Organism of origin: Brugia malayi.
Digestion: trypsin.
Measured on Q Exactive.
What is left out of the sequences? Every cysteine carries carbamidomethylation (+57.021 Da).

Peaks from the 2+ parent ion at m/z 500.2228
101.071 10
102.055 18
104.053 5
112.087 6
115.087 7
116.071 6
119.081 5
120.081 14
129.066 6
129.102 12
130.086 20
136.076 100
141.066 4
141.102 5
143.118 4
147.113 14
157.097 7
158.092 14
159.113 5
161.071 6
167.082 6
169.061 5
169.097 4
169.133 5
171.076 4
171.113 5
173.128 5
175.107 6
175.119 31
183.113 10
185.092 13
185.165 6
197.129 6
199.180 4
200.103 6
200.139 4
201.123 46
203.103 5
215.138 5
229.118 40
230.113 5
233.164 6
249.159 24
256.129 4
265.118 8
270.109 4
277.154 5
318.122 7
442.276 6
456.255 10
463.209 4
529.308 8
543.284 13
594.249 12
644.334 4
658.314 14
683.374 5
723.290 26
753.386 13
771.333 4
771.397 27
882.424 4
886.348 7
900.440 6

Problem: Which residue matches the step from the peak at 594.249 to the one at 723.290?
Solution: gap=129.041; residue=glutamate (E); residue mass=129.043

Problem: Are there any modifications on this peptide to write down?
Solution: Negative.

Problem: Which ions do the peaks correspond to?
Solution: 175.119 -> y(1); 463.209 -> y(3); 594.249 -> y(4); 723.290 -> y(5); 886.348 -> y(6); 277.154 -> b(2); 158.092 -> y(1)-NH3; 318.122 -> y(2)-NH3; 249.159 -> a(2); 101.071 -> imm. Q; 102.055 -> imm. E; 104.053 -> imm. M; 112.087 -> imm. R-NH3; 136.076 -> imm. Y

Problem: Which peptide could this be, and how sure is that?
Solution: LYEMQCR, 98%

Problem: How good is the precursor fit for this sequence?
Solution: The mass error is -0.3 ppm, as the calculated m/z is 500.2230.

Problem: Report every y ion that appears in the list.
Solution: y1, y3, y4, y5 and y6.